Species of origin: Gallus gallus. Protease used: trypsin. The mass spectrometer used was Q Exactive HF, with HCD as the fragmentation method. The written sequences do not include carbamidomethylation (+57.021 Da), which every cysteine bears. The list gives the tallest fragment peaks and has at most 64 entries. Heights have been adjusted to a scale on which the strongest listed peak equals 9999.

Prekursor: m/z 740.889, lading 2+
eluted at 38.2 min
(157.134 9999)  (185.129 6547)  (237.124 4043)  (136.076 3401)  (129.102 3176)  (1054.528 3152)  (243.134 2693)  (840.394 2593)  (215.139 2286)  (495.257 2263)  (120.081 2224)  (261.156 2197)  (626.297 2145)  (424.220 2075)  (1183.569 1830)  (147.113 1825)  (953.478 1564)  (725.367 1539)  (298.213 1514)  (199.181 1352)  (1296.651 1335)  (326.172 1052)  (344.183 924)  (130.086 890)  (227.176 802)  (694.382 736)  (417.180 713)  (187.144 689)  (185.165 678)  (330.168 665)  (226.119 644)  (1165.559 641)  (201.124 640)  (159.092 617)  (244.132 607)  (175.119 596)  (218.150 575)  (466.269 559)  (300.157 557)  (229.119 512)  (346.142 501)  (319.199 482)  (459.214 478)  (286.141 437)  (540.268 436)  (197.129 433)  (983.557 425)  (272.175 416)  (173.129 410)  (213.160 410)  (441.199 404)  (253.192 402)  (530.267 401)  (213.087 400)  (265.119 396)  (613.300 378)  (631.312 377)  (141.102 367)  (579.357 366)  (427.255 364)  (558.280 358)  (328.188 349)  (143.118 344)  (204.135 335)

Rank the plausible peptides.
AILETLDVMAYNK (99%)

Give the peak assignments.
147.113 -> y1, 261.156 -> y2, 424.220 -> y3, 495.257 -> y4, 626.297 -> y5, 725.367 -> y6, 840.394 -> y7, 953.478 -> y8, 1054.528 -> y9, 1183.569 -> y10, 1296.651 -> y11, 185.129 -> b2, 298.213 -> b3, 427.255 -> b4, 129.102 -> y1-H2O, 130.086 -> y1-NH3, 244.132 -> y2-NH3, 1165.559 -> y10-H2O, 157.134 -> a2, 187.144 -> int TL-CO, 197.129 -> int TL-H2O, 199.181 -> int IL-CO, 201.124 -> int LD-CO, 215.139 -> int TL, 227.176 -> int IL, 229.119 -> int LD, 243.134 -> int LE, 326.172 -> int LET-H2O, 328.188 -> int LDV, 330.168 -> int TLD, 344.183 -> int LET, 346.142 -> int DVM, 417.180 -> int DVMA, 136.076 -> Imm-Y

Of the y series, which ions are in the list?
y1, y2, y3, y4, y5, y6, y7, y8, y9, y10 and y11.

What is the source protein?
Beta-hexosaminidase (RCJMB04_30g17, Q5ZI46), residues 184 to 196 (other genes whose proteins hold it: 1).